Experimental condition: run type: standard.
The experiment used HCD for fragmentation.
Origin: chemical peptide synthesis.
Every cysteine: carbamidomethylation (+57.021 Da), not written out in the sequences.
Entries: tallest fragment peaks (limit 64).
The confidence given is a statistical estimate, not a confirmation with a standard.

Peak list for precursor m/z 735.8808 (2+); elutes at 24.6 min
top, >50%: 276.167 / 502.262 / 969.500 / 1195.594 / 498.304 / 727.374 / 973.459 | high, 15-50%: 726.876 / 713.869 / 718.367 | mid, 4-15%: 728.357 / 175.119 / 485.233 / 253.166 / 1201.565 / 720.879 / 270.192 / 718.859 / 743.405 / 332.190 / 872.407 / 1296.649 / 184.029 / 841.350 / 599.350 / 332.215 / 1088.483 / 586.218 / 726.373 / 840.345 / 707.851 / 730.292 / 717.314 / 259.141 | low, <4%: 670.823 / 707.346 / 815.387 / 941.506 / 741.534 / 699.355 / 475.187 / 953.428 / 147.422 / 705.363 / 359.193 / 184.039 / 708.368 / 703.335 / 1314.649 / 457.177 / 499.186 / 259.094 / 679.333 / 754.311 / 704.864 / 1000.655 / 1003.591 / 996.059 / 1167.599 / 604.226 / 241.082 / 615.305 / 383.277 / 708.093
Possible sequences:
* LRLDTGSPEPETR (prob. 99%)
Formula: C61H103N19O23
Mass error: -0.3 ppm
Share of listed intensity explained: 80%
Cleavages seen: 10 of 12
Order not fixed by the main ion series: P8-E9, P10-E11
Assignments: [(175.12, "y1"), (253.17, "b2-NH3"), (259.14, "y2-NH3"), (270.19, "b2"), (276.17, "y2"), (383.28, "b3"), (485.23, "y4-NH3"), (498.30, "b4"), (502.26, "y4"), (599.35, "b5"), (670.82, "y12-NH3++"), (679.33, "y12++"), (726.37, "b7-NH3"), (726.88, "precursor-H2O++"), (727.37, "precursor-NH3++"), (728.36, "y6"), (743.41, "b7"), (815.39, "y7"), (872.41, "y8"), (941.51, "a9"), (969.50, "b9"), (973.46, "y9"), (1088.48, "y10"), (1167.60, "a11"), (1195.59, "b11"), (1201.57, "y11"), (1296.65, "b12")]